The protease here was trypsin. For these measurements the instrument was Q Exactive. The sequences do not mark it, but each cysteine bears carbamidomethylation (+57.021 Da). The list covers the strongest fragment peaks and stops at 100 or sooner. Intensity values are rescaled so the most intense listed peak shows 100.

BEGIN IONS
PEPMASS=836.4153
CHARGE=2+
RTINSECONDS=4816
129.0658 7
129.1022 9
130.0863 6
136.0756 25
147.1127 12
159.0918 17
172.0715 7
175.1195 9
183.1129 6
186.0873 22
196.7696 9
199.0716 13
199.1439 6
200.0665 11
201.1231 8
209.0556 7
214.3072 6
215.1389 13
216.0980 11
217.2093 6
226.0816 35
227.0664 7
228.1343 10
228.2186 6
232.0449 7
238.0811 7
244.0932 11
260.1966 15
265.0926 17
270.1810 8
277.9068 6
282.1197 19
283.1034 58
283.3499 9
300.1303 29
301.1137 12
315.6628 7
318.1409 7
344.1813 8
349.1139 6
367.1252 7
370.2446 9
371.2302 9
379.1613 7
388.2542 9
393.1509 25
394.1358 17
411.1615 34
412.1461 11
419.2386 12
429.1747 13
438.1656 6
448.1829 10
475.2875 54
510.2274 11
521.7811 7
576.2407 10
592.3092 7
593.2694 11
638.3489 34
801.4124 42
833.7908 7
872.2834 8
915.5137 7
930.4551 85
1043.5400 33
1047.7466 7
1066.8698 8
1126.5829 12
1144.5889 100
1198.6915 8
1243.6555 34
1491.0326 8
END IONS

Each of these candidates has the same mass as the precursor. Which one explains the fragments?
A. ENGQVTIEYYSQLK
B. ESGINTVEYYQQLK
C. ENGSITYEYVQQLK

A
b and y ions that find a matching peak: 13 for A, 3 for B and 5 for C.

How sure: secure
Peak identities: y1-18 at 129.1022, y1-17 at 130.0863, imm Y at 136.0756, y1 at 147.1127, int NG at 172.0715, int VT-18 at 183.1129, int GQ at 186.0873, int VT at 201.1231, int TI at 215.1389, a2 at 216.0980, b2-18 at 226.0816, b2-17 at 227.0664, int QV at 228.1343, b2 at 244.0932, y2 at 260.1966, b3-18 at 283.1034, int NGQ at 300.1303, b3 at 301.1137, int TIE at 344.1813, y3-18 at 370.2446, y3-17 at 371.2302, int YSQ at 379.1613, y3 at 388.2542, b4-18 at 411.1615, b4-17 at 412.1461, b4 at 429.1747, y4 at 475.2875, b5-18 at 510.2274, y5 at 638.3489, y6 at 801.4124, y7 at 930.4551, y8 at 1043.5400, y9-18 at 1126.5829, y9 at 1144.5889, y10 at 1243.6555